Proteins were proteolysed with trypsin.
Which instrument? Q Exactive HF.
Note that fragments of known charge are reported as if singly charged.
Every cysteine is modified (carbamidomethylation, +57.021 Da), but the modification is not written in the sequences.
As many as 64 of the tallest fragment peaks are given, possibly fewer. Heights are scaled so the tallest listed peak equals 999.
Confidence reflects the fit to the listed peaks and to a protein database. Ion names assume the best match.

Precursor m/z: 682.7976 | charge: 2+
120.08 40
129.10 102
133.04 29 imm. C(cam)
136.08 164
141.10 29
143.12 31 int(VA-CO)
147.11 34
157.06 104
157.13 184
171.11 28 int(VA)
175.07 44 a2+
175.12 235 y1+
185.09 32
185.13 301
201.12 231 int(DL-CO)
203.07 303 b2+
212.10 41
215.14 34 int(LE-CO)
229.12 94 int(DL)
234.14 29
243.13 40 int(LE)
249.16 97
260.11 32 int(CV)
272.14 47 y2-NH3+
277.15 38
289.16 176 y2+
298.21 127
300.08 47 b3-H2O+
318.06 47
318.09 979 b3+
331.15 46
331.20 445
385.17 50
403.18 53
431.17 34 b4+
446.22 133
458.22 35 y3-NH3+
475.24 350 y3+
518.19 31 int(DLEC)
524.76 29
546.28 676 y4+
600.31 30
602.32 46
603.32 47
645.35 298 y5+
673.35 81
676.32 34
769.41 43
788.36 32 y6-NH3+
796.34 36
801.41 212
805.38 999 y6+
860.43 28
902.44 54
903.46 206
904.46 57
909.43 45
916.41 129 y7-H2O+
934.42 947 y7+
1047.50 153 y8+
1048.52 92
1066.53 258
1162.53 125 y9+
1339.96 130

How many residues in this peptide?
It has 11 residues.

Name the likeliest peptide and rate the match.
SDDLECVAWNR
How sure: 99%
Competing matches: none

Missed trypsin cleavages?
There are none.

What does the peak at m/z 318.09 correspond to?
What appears at m/z 318.09 is b3+, namely the first 3 residues (SDD), charge 1+.